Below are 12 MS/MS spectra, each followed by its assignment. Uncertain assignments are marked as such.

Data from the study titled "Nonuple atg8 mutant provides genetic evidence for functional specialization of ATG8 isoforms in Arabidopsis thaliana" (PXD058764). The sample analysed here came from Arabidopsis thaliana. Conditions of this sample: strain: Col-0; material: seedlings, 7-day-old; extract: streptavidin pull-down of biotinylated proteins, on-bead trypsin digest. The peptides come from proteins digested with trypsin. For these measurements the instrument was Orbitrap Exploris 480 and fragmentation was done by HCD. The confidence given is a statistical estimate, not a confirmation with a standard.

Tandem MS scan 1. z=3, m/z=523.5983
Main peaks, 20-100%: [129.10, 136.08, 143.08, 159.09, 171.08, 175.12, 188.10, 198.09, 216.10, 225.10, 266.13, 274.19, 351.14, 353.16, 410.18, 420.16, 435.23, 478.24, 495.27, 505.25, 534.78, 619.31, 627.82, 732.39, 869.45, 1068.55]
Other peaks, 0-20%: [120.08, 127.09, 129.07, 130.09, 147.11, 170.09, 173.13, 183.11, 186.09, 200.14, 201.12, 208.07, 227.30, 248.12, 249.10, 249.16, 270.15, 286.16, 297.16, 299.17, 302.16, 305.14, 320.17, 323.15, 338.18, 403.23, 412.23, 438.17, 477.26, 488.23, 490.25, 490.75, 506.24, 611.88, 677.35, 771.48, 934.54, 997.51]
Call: NTVWAQHLSEEVR - firm
Molecular formula: C68H105N21O22
Calculated mass: 1567.7743 Da
Mass error: -0.8 ppm
Intensity explained: 49%
Residues the ladder does not order: N1-T2, S9-E10
Fragment annotation: 619.31 -> y_5, 869.45 -> y_7, 732.39 -> y_6, 627.82 -> y_10^2, 188.10 -> a_2, 216.10 -> b_2, 534.78 -> y_9^2, 159.09 -> W immonium, 435.23 -> y_7^2, 274.19 -> y_2, 175.12 -> y_1, 198.09 -> b_2-H2O, 266.13 -> internal QH, 1068.55 -> y_9, 997.51 -> y_8, 490.25 -> y_8-H2O^2, 173.13 -> internal TV-CO, 490.75 -> y_8-NH3^2, 338.18 -> internal HLS, 677.35 -> y_11^2, 297.16 -> b_3-H2O, 286.16 -> internal VW, 320.17 -> internal HLS-H2O, 403.23 -> y_3, 183.11 -> internal TV-H2O, 201.12 -> internal TV

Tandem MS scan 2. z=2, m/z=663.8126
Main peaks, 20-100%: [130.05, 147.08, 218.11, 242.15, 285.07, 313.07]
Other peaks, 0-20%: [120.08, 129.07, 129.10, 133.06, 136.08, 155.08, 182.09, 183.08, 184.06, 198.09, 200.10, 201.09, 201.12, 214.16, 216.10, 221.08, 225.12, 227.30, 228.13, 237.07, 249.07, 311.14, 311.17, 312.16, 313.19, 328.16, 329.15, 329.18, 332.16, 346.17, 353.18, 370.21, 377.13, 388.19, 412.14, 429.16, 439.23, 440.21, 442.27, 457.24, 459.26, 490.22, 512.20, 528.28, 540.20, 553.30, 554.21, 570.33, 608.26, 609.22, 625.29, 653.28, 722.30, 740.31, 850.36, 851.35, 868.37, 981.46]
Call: YC[+45.9877]VQLSQIQAQ - firm
Molecular formula: C56H91N15O18S2
Calculated mass: 1325.6108 Da
Mass error: -0.1 ppm
Intensity explained: 84%
Residues the ladder does not order: Y1-C2
Fragment annotation: 147.08 -> y_1, 218.11 -> y_2, 130.05 -> y_1-NH3, 313.07 -> b_2, 285.07 -> a_2, 242.15 -> internal QL, 201.09 -> y_2-NH3, 216.10 -> internal SQ, 328.16 -> y_3-H2O, 136.08 -> Y immonium, 540.20 -> b_4, 653.28 -> b_5, 377.13 -> internal C[+45.9877]VQ, 329.18 -> internal QLS, 868.37 -> b_7, 228.13 -> internal VQ, 412.14 -> b_3, 200.10 -> y_2-H2O, 346.17 -> y_3, 850.36 -> b_7-H2O, 329.15 -> y_3-NH3, 311.17 -> internal QLS-H2O, 457.24 -> internal QLSQ, 490.22 -> internal C[+45.9877]VQL, 313.19 -> internal IQA, 981.46 -> b_8, 740.31 -> b_6, 722.30 -> b_6-H2O, 625.29 -> a_5, 214.16 -> internal QL-CO, 459.26 -> y_4, 851.35 -> b_7-NH3, 249.07 -> internal C[+45.9877]V, 201.12 -> internal LS, 129.07 -> y_1-H2O, 221.08 -> internal C[+45.9877]V-CO, 512.20 -> a_4, 442.27 -> internal LSQI, 370.21 -> internal QIQ, 198.09 -> internal SQ-H2O

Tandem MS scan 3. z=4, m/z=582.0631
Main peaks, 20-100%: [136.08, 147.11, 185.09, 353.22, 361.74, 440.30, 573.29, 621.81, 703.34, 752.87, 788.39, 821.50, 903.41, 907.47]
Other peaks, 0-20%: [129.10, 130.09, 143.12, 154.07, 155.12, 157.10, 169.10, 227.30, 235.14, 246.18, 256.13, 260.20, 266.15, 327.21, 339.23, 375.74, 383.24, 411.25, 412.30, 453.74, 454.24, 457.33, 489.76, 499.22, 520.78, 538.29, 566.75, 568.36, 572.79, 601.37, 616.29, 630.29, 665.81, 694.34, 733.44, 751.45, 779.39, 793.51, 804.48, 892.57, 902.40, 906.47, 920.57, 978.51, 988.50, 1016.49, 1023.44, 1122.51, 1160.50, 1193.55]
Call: RLGIQT[-18.0106]VAVYSDADRDSLHVK - good
Molecular formula: C101H165N31O32
Calculated mass: 2324.2237 Da
Mass error: -0.2 ppm
Intensity explained: 46%
Residues the ladder does not order: R1-G3, T6-V7, S11-D12, A13-L18
Fragment annotation: 703.34 -> y_12^2, 788.39 -> y_14^2, 752.87 -> y_13^2, 147.11 -> y_1, 621.81 -> y_11^2, 136.08 -> Y immonium, 821.50 -> b_8, 440.30 -> b_4, 129.10 -> y_1-H2O, 246.18 -> y_2, 130.09 -> y_1-NH3, 568.36 -> b_5, 520.78 -> y_9^2, 804.48 -> b_8-NH3, 412.30 -> a_4, 375.74 -> b_7^2, 327.21 -> b_3, 793.51 -> a_8, 733.44 -> b_7-NH3, 920.57 -> b_9, 694.34 -> y_12-H2O^2, 779.39 -> y_14-H2O^2, 383.24 -> y_3, 411.25 -> b_8^2, 892.57 -> a_9

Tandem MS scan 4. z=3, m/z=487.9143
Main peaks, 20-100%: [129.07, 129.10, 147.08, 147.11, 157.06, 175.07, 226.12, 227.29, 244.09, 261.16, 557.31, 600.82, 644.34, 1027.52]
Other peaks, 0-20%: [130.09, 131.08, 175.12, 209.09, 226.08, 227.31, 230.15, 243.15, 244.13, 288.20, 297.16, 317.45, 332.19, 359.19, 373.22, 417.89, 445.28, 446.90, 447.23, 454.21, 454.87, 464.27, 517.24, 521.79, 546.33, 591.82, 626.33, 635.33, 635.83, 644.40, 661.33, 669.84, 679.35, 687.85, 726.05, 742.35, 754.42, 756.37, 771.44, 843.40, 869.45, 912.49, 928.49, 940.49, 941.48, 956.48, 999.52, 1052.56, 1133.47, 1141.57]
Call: SSSSADRPQTLANK - firm
Molecular formula: C58H100N20O24
Calculated mass: 1460.7219 Da
Mass error: -0.6 ppm
Intensity explained: 68%
Residues the ladder does not order: P8-Q9
Fragment annotation: 147.08 -> a_2, 644.34 -> y_12^2, 129.10 -> y_1-H2O, 175.07 -> b_2, 600.82 -> y_11^2, 557.31 -> y_10^2, 147.11 -> y_1, 261.16 -> y_2, 226.12 -> internal PQ, 157.06 -> b_2-H2O, 244.09 -> b_3-H2O, 521.79 -> y_9^2, 464.27 -> y_8^2, 130.09 -> y_1-NH3, 332.19 -> y_3, 687.85 -> y_13^2, 244.13 -> y_2-NH3, 635.83 -> y_12-NH3^2, 635.33 -> y_12-H2O^2, 771.44 -> y_7, 679.35 -> y_13-NH3^2, 546.33 -> y_5, 445.28 -> y_4, 591.82 -> y_11-H2O^2, 243.15 -> y_2-H2O, 131.08 -> y_2^2

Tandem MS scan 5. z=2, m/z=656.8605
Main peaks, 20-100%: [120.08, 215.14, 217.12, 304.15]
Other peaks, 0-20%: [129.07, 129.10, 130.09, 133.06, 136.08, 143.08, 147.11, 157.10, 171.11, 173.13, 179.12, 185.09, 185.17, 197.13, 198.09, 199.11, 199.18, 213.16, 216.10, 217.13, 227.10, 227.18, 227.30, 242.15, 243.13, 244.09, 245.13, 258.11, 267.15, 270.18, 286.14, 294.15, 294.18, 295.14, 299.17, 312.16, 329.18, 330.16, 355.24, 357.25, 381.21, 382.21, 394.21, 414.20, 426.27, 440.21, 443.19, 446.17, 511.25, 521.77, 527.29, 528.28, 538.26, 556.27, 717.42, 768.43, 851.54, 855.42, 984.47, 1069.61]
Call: AADQGLVILQSPT - firm
Molecular formula: C57H97N15O20
Calculated mass: 1311.7034 Da
Mass error: +2.3 ppm
Intensity explained: 37%
Residues the ladder does not order: Q4-G5, V7-I8, L9-Q10, P12-T13
Fragment annotation: 217.12 -> y_2, 304.15 -> y_3, 286.14 -> y_3-H2O, 556.27 -> b_6, 414.20 -> y_4-H2O, 768.43 -> b_8, 199.11 -> y_2-H2O, 329.18 -> internal LQS, 143.08 -> b_2, 355.24 -> internal ILQ, 299.17 -> internal QGL, 538.26 -> b_6-H2O, 443.19 -> b_5, 258.11 -> b_3, 270.18 -> internal GLV, 528.28 -> a_6, 527.29 -> y_5-H2O

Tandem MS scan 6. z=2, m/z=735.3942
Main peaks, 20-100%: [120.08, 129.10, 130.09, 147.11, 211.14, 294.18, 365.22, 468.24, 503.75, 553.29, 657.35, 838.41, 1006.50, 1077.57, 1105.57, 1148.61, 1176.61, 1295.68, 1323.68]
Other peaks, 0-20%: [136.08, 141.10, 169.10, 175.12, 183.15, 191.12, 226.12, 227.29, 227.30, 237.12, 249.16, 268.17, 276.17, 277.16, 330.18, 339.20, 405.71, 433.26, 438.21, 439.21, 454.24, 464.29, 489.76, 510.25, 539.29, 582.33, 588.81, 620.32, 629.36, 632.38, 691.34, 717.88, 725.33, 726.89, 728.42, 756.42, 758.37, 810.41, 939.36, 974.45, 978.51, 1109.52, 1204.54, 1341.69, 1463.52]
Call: YLREEFPAVAFK - firm
Molecular formula: C71H104N16O18
Calculated mass: 1468.7715 Da
Mass error: +1.6 ppm
Intensity explained: 80%
Residues the ladder does not order: Y1-L2
Fragment annotation: 1006.50 -> b_8, 1176.61 -> b_10, 147.11 -> y_1, 294.18 -> y_2, 120.08 -> F immonium, 1105.57 -> b_9, 129.10 -> y_1-H2O, 1077.57 -> a_9, 365.22 -> y_3, 838.41 -> b_6, 1148.61 -> a_10, 503.75 -> b_8^2, 130.09 -> y_1-NH3, 1323.68 -> b_11, 1295.68 -> a_11, 468.24 -> b_7^2, 553.29 -> b_9^2, 136.08 -> Y immonium, 691.34 -> b_5, 978.51 -> a_8, 632.38 -> y_6, 588.81 -> b_10^2, 276.17 -> y_2-H2O, 169.10 -> internal PA, 464.29 -> y_4, 249.16 -> a_2, 726.89 -> precursor-NH3^2, 810.41 -> a_6, 277.16 -> b_2, 141.10 -> internal PA-CO, 339.20 -> internal PAVA, 433.26 -> b_3, 268.17 -> internal PAV

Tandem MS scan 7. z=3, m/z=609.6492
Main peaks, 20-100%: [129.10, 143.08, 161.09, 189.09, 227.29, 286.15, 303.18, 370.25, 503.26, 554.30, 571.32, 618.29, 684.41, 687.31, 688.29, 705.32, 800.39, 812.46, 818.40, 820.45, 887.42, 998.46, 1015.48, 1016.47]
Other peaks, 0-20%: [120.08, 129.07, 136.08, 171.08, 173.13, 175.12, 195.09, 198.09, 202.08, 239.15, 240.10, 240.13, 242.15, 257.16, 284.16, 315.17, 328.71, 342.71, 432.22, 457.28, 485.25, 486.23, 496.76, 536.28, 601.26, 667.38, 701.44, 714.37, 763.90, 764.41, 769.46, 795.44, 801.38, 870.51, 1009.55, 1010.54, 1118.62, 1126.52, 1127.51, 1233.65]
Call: KQISNLQQS[-18.0106]ISDAEQR - fair; alternatively KQISNLQQSIS[-18.0106]DAEQR - speculative
Positional isomers that this scan does not fully resolve.
Fragment annotation for the leading candidate: 705.32 -> y_6, 687.31 -> y_6-H2O, 571.32 -> b_5, 688.29 -> y_6-NH3, 503.26 -> y_4, 684.41 -> b_6, 887.42 -> y_8, 1015.48 -> y_9, 554.30 -> b_5-NH3, 303.18 -> y_2, 370.25 -> b_3, 812.46 -> b_7, 998.46 -> y_9-NH3, 618.29 -> y_5, 818.40 -> y_7, 286.15 -> y_2-NH3, 800.39 -> y_7-H2O, 801.38 -> y_7-NH3, 486.23 -> y_4-NH3, 315.17 -> internal ISN, 242.15 -> internal QI, 342.71 -> b_6^2, 202.08 -> internal SN, 667.38 -> b_6-NH3, 175.12 -> y_1, 120.08 -> b_2-H2O^2, 485.25 -> y_4-H2O, 1126.52 -> y_10-NH3, 795.44 -> b_7-NH3, 601.26 -> y_5-NH3, 239.15 -> b_2-H2O, 457.28 -> b_4, 240.13 -> b_2-NH3, 257.16 -> b_2, 496.76 -> b_9-NH3^2, 1009.55 -> b_9, 198.09 -> internal QS[-18.0106], 432.22 -> y_3

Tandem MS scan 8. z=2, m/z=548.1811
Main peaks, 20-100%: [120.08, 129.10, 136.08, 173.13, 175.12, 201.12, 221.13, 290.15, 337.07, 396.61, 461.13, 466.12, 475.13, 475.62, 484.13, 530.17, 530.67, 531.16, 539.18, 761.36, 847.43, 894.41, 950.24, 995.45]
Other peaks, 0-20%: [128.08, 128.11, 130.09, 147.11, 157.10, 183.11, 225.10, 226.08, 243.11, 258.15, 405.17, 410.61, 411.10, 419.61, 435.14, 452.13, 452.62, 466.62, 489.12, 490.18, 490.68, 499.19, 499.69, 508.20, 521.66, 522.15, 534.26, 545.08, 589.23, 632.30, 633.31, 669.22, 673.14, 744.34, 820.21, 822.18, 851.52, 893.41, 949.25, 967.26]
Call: QNC[+45.9877]DQFEK with a calcium ion in place of two protons (+37.947 Da) (unlocalised) - fair
Fragment annotation: 539.18 -> precursor-H2O^2, 129.10 -> y_1-H2O, 120.08 -> F immonium, 147.11 -> y_1, 949.25 -> b_7, 130.09 -> y_1-NH3, 820.21 -> b_6, 225.10 -> b_2-H2O, 226.08 -> b_2-NH3, 258.15 -> y_2-H2O, 673.14 -> b_5, 534.26 -> y_4-NH3, 243.11 -> b_2, 545.08 -> b_4

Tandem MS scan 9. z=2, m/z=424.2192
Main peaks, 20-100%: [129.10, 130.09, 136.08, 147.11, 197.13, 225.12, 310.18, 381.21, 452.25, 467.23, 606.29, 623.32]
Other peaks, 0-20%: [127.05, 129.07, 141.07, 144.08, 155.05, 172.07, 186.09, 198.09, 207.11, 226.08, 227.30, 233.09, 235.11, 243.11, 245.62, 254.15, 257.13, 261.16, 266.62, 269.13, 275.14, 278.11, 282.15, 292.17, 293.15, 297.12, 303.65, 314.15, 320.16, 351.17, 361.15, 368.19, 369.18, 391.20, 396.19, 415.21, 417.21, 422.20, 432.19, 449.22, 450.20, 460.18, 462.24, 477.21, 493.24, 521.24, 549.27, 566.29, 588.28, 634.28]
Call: [-18.0106]-ELGNAAYK - fair
Fragment annotation: 197.13 -> a_2, 147.11 -> y_1, 310.18 -> y_2, 623.32 -> y_6, 467.23 -> b_5, 452.25 -> y_4, 606.29 -> y_6-NH3, 225.12 -> b_2, 129.10 -> y_1-H2O, 130.09 -> y_1-NH3, 381.21 -> y_3, 136.08 -> Y immonium, 172.07 -> internal GN, 243.11 -> internal GNA, 396.19 -> b_4, 314.15 -> internal GNAA, 566.29 -> y_5, 292.17 -> y_2-H2O, 368.19 -> a_4, 549.27 -> y_5-NH3, 207.11 -> b_2-H2O, 449.22 -> b_5-H2O, 144.08 -> internal GN-CO, 186.09 -> internal NA, 450.20 -> b_5-NH3, 254.15 -> a_3, 521.24 -> b_6-NH3, 303.65 -> y_6-NH3^2, 257.13 -> internal NAA, 282.15 -> b_3, 293.15 -> y_2-NH3, 275.14 -> y_5-NH3^2, 415.21 -> precursor-H2O^2, 235.11 -> internal AY

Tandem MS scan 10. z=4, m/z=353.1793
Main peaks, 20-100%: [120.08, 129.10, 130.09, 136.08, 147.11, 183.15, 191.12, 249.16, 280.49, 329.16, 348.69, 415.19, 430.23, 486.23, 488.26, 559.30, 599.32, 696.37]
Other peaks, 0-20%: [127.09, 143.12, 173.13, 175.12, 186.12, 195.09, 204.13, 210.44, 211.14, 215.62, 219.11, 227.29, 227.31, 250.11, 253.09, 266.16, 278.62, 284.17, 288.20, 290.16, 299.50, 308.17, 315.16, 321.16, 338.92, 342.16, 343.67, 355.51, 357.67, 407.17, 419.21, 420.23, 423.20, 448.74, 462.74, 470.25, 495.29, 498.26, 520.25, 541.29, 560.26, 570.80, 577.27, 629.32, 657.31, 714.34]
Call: GPDHGIHPLAN[-17.0265]GGGK - fair
Fragment annotation: 486.23 -> y_6, 129.10 -> y_1-H2O, 599.32 -> y_7, 348.69 -> y_8^2, 147.11 -> y_1, 415.19 -> y_5, 696.37 -> y_8, 130.09 -> y_1-NH3, 127.09 -> a_2, 357.67 -> b_7^2, 204.13 -> y_2, 657.31 -> internal PDHGIH, 462.74 -> b_9^2, 338.92 -> y_14^4, 419.21 -> y_13^3, 308.17 -> internal HGI, 407.17 -> b_4, 498.26 -> b_10^2, 520.25 -> internal PDHGI, 714.34 -> b_7, 186.12 -> y_2-H2O, 577.27 -> b_6, 570.80 -> y_12^2, 423.20 -> internal DHGI

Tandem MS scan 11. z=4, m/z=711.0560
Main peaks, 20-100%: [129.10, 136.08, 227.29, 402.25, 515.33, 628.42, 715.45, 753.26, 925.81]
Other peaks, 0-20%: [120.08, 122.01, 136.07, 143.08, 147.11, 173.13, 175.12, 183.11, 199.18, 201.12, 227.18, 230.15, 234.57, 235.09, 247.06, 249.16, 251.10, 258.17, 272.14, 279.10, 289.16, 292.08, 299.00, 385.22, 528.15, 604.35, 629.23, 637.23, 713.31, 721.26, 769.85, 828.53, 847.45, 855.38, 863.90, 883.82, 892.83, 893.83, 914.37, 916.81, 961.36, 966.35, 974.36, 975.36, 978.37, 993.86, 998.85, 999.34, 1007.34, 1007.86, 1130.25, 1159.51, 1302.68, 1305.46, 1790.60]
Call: C[+45.9877]C[+45.9877]TKPESERMPC[+47.9847]TEDYLSLILNR - good
Molecular formula: C114H189N31O41S6
Calculated mass: 2840.1982 Da
Mass error: -1.1 ppm
Intensity explained: 64%
Residues the ladder does not order: T3-K4, P5-M10, P11-C12, T13-D15
Fragment annotation: 136.08 -> Y immonium, 715.45 -> y_6, 515.33 -> y_4, 402.25 -> y_3, 753.26 -> b_12^2, 628.42 -> y_5, 925.81 -> b_15^2, 173.13 -> internal LS-CO, 289.16 -> y_2, 828.53 -> y_7, 230.15 -> internal TK, 175.12 -> y_1, 201.12 -> internal LS, 272.14 -> y_2-NH3, 122.01 -> a_1, 299.00 -> b_2, 916.81 -> b_15-H2O^2, 199.18 -> internal LI-CO, 183.11 -> internal LS-H2O, 528.15 -> b_4, 258.17 -> y_4^2, 227.18 -> internal LI, 629.23 -> b_10^2, 385.22 -> y_3-NH3, 279.10 -> internal DY, 1007.34 -> b_16^2, 251.10 -> internal DY-CO

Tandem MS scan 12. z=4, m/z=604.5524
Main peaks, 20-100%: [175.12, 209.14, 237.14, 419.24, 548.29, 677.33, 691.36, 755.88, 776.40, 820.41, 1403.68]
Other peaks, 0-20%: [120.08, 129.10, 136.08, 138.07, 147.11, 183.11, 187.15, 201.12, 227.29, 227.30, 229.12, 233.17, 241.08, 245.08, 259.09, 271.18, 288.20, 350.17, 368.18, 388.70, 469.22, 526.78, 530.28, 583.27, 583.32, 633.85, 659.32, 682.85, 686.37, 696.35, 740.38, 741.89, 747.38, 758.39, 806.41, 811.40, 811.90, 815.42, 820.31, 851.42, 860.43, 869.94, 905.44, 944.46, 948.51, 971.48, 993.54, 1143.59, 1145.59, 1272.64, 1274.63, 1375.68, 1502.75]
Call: HVMTNLGEK[+42.0470]LTDEEVEEMIR - good
Molecular formula: C102H171N27O36S2
Calculated mass: 2414.1821 Da
Mass error: -0.7 ppm
Intensity explained: 76%
Residues the ladder does not order: H1-V2, G7-K9
Fragment annotation: 677.33 -> y_5, 820.41 -> b_14^2, 548.29 -> y_4, 755.88 -> b_13^2, 237.14 -> b_2, 209.14 -> a_2, 175.12 -> y_1, 776.40 -> y_6, 691.36 -> b_12^2, 419.24 -> y_3, 659.32 -> y_5-H2O, 583.27 -> b_5, 860.43 -> y_14^2, 350.17 -> b_3-H2O, 288.20 -> y_2, 811.90 -> b_14-NH3^2, 201.12 -> internal EV-CO, 633.85 -> b_11^2, 811.40 -> b_14-H2O^2, 869.94 -> b_15^2, 259.09 -> internal EE, 229.12 -> internal EV, 368.18 -> b_3, 758.39 -> y_6-H2O, 530.28 -> y_4-H2O, 245.08 -> internal DE, 682.85 -> b_12-NH3^2, 526.78 -> b_9^2, 388.70 -> y_6^2, 851.42 -> y_14-H2O^2, 241.08 -> internal EE-H2O, 696.35 -> b_6, 271.18 -> y_2-NH3, 905.44 -> y_7, 469.22 -> b_4, 583.32 -> b_10^2, 747.38 -> b_13-NH3^2